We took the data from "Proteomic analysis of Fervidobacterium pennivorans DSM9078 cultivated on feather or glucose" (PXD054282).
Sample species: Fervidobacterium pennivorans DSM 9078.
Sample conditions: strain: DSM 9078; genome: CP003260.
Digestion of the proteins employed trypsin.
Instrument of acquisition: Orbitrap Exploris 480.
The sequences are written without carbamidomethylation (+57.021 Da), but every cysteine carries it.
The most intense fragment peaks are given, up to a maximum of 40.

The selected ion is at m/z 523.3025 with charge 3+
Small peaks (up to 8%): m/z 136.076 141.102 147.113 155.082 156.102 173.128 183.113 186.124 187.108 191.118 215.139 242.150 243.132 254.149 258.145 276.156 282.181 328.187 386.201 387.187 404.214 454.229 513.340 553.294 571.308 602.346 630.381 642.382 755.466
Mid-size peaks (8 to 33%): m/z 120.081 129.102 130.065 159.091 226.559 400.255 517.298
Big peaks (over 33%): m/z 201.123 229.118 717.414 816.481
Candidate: EDKVVLELEIPGVK
Match probability: 90%
Alternative assignments: -
Modifications: none
Precursor mass error: -0.8 ppm
Matched intensity: 20%
Backbone bonds with an ion: 6 of 13
Protein: Molecular chaperone (Small heat shock protein) (Ferpe_0340, H9UAD8)
Termini: one end was not made by the enzyme
Order taken from the database: E1-V5, L6-E7, P11-V13
Peak labels:
129.102	y(1)-H2O
147.113	y(1)
400.255	y(4)
454.229	b(4)-H2O
513.340	y(5)
517.298	parent-H2O+++
553.294	b(5)-H2O
571.308	b(5)
642.382	y(6)
755.466	y(7)